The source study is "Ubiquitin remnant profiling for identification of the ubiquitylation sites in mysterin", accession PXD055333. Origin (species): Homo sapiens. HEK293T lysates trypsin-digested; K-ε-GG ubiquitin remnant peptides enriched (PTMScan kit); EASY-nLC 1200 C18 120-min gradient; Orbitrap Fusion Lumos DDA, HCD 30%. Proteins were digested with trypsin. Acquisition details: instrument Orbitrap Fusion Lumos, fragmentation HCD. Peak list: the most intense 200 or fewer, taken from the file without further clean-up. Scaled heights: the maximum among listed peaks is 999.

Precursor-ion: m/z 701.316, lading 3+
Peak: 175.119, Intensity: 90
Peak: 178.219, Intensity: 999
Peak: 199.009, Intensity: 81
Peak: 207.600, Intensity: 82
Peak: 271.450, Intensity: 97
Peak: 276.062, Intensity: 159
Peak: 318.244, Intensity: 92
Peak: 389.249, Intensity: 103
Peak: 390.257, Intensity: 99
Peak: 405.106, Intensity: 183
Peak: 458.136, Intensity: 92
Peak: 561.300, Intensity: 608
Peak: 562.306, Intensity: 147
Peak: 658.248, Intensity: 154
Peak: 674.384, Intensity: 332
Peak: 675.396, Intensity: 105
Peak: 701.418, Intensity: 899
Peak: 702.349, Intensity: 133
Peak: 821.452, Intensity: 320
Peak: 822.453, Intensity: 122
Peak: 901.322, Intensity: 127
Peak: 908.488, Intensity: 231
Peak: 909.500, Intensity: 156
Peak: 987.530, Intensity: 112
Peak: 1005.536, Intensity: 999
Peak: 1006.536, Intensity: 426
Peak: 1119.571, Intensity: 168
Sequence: DC[Carbamidomethyl]EASLFC[Carbamidomethyl]NPSFIGDTLR
Certainty: 99%
Modifications: carbamidomethylation on C2 and carbamidomethylation on C8 | Calculated monoisotopic mass: 2100.9245 Da | Matched intensity: 60% | Backbone bonds with an ion: 10 of 17 | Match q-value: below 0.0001
Assigned peaks:
* 175.119 = y1
* 276.062 = b2
* 389.249 = y3
* 405.106 = b3
* 458.136 = b4-H2O
* 561.300 = y5
* 562.306 = y5 13C
* 658.248 = b6-H2O
* 674.384 = y6
* 821.452 = y7
* 822.453 = y7 13C
* 908.488 = y8
* 987.530 = y9-H2O
* 1005.536 = y9
* 1006.536 = y9 13C
* 1119.571 = y10